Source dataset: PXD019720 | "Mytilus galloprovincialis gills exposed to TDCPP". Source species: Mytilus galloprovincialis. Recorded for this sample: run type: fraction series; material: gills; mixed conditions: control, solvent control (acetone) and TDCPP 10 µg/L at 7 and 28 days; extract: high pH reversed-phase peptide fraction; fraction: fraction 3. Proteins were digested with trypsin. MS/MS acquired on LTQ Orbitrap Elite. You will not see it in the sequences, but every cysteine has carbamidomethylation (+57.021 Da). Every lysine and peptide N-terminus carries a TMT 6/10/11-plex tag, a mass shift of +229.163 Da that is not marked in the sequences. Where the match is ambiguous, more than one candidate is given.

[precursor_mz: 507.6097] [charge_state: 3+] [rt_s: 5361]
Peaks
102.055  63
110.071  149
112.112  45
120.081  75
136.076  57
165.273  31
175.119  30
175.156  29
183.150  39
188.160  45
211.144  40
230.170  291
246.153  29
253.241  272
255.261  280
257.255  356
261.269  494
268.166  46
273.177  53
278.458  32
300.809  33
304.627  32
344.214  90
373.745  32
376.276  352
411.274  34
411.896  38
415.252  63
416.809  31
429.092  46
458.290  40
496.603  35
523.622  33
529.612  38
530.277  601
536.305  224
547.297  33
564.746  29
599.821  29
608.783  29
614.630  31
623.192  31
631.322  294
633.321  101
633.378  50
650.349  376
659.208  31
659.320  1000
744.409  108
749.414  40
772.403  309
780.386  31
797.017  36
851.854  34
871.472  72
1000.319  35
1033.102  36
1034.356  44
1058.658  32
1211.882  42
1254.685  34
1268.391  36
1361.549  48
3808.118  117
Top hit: NADELVNCK
Estimated probability: 0.99
Mods: only the fixed ones
Precursor error: +0.2 ppm
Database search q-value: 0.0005
Protein: T-complex protein 1 subunit alpha (MGAL_10B085441, A0A8B6DIG2)
Protein positions: 106-114
Order not shown by the fragments: none
Annotation: 376.276 y1 | 536.305 y2 | 650.349 y3 | 749.414 y4 | 344.214 b1 | 415.252 b2 | 530.277 b3 | 659.320 b4 | 772.403 b5 | 871.472 b6 | 633.321 y3-NH3 | 631.322 a4 | 744.409 a5 | 102.055 immonium E | 230.170 whole tag